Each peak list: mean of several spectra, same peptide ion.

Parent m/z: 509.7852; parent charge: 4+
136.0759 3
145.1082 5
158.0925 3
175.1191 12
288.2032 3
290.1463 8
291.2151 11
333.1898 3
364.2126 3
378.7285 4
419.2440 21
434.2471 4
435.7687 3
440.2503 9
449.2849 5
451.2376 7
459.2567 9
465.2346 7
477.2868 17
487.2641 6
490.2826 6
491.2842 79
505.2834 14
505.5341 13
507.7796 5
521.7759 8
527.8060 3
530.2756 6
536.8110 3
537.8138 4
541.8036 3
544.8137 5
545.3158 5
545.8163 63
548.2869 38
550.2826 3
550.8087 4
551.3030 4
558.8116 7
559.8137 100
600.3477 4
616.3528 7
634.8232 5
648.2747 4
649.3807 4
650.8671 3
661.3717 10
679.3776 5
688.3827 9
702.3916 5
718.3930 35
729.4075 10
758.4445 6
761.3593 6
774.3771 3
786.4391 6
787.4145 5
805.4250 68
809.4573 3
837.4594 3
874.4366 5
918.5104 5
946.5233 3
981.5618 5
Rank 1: [iTRAQ4plex]-STPGLRPQHLSGLEMIR
Match probability: 99%
Modified residues: an iTRAQ 4-plex tag on the N-terminus
Monoisotopic mass: 2035.1119 Da
Explained intensity: 67%
Bond coverage: 13 of 16
Order taken from the database: S1-T2, P3-G4, P7-Q8
Fragment ions:
| m/z | ion |
|---|---|
| 559.81 | b9 2+ |
| 491.28 | b8 2+ |
| 805.43 | y7 |
| 548.29 | y4 |
| 718.39 | y6 |
| 419.24 | y3 |
| 505.28 | p-H2O 4+ |
| 505.53 | p-NH3 4+ |
| 175.12 | y1 |
| 661.37 | y5 |
| 459.26 | b12 3+ |
| 688.38 | b12 2+ |
| 440.25 | b11 3+ |
| 616.35 | b10 2+ |
| 487.26 | b4 |
| 530.28 | y4-H2O |
| 787.41 | y7-H2O |
| 918.51 | y8 |
| 981.56 | b8 |
| 679.38 | b12-H2O 2+ |
| 145.11 | intact tag |
| 551.30 | b9-NH3 2+ |
| 649.38 | PGLRPQ internal |
| 550.81 | b9-H2O 2+ |
| 600.35 | b5 |
| 378.73 | b6 2+ |
| 333.19 | b2 |
| 288.20 | y2 |
| 158.09 | y1-NH3 |
| 650.87 | b11-H2O 2+ |

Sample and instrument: The sample comes from Plasmodium falciparum. Fragmented by HCD.